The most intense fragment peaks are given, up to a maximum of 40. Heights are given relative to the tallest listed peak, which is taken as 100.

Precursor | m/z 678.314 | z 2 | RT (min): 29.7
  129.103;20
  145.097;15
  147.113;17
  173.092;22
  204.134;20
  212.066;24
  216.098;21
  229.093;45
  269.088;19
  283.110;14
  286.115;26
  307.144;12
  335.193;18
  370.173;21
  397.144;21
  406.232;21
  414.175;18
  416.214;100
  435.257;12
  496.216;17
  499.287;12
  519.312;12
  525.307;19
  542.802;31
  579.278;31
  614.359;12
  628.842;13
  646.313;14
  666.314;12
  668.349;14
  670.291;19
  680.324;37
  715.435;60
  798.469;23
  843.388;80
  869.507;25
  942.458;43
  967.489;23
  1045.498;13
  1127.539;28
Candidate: NNGQVYTYPDGK 99%
Formula: C59H86N16O21 | Calculated monoisotopic mass: 1354.6153 Da | Explained intensity: 54% | Organism: Homo sapiens | Order not fixed by the main ion series: P9-D10
Assigned peaks:
| m/z | ion |
|---|---|
| 129.10 | y1-H2O |
| 147.11 | y1 |
| 204.13 | y2 |
| 212.07 | b2-NH3 |
| 229.09 | b2 |
| 269.09 | b3-NH3 |
| 286.12 | b3 |
| 397.14 | b4-NH3 |
| 414.18 | b4 |
| 416.21 | y4 |
| 496.22 | b5-NH3 |
| 579.28 | y5 |
| 680.32 | y6 |
| 843.39 | y7 |
| 942.46 | y8 |
| 1127.54 | y10 |

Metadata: The biological source of the sample is Homo sapiens. The proteins had been digested by trypsin. The peptide ions were fragmented by HCD.